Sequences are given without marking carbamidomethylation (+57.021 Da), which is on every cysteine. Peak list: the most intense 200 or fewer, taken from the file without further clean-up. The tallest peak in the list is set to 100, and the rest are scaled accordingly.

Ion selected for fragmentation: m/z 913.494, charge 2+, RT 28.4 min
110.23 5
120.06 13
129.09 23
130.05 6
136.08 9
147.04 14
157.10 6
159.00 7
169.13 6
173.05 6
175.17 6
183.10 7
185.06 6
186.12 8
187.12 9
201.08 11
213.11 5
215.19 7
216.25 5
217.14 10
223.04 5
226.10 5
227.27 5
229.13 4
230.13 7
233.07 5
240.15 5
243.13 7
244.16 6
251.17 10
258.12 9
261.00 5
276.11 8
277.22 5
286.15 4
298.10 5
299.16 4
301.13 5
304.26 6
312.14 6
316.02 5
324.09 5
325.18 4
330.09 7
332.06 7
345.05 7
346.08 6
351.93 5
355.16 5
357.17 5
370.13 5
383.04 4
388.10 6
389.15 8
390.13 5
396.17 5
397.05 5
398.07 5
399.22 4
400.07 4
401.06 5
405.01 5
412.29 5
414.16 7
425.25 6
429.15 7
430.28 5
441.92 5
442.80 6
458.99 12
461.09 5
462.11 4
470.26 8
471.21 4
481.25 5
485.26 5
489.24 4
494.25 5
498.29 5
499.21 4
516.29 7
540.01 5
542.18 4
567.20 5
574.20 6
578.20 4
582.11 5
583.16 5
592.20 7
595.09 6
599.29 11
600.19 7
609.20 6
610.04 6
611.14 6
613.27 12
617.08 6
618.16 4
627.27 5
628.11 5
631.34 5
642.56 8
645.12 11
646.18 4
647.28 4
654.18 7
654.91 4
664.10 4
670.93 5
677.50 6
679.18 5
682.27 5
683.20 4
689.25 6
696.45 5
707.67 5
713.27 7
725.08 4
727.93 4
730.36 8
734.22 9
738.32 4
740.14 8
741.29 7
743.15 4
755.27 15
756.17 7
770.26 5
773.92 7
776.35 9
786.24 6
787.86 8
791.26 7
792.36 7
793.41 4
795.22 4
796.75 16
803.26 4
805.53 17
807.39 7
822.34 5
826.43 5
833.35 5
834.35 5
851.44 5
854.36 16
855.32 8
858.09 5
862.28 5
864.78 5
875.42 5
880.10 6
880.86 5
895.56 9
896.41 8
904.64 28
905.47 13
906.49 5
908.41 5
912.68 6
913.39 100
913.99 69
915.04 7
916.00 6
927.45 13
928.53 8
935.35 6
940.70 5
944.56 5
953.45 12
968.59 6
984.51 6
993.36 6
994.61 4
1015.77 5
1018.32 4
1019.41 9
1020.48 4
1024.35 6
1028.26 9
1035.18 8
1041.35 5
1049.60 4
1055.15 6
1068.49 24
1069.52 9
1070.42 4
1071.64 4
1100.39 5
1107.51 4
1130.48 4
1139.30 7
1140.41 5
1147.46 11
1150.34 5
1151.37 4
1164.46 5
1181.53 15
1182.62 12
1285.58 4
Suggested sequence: SEQNWIDVVRPIIEK - almost certain
Theoretical neutral mass: 1824.9734 Da; Share of listed intensity explained: 18%; Backbone bonds with an ion: 12 of 14; Source protein: Ubiquitin carboxyl-terminal hydrolase (Uch-L5, Q9XZ61)
Peak annotations: y1+ at 147.04, y2+ at 276.11, y3+ at 389.15, y5+ at 599.29, y6+ at 755.27, y7+ at 854.36, y8+ at 953.45, y9+ at 1068.49, y10+ at 1181.53, y13++ at 805.53, b2+ at 217.14, b3+ at 345.05, b4+ at 458.99, b5+ at 645.12, b4-NH3+ at 441.92, b5-NH3+ at 628.11, b6-H2O+ at 740.14, a5+ at 617.08, precursor-H2O++ at 904.64, imm. W at 159.00, b5+ iso1 at 646.18, y6+ iso1 at 756.17, y9+ iso1 at 1069.52, y10+ iso1 at 1182.62

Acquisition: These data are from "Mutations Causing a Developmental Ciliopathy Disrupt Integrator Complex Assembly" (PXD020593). Organisms in this study: Drosophila melanogaster and Homo sapiens. The sample: strain: S2. Protease for the digest: trypsin. The experiment used Orbitrap Fusion as its mass spectrometer. The fragment scans are low resolution (about ±0.5 m/z).